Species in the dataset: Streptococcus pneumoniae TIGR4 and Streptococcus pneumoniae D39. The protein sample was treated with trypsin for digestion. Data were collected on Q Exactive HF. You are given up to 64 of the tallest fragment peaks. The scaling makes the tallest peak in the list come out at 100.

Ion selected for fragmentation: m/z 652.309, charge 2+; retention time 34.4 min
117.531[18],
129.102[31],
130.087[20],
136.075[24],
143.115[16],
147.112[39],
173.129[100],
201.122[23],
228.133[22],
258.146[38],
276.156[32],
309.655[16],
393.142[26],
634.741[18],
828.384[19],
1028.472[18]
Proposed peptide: SIMNNPQGWEK
Probability: 0.90
PTMs: none; Formula: C56H86N16O18S; Calculated mass: 1302.6027 Da; Explained intensity: 65%; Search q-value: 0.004; Taxon: Streptococcus pneumoniae; Neutral mass: 1302.603 Da; Stretches of unproven order: S1-I2, M3-W9
Fragment annotation: {"y_1": 147.112, "y_2": 276.156, "b_2": 201.122, "b_9": 1028.472, "y_1-18": 129.102, "y_1-17": 130.087, "y_2-18": 258.146, "a_2": 173.129}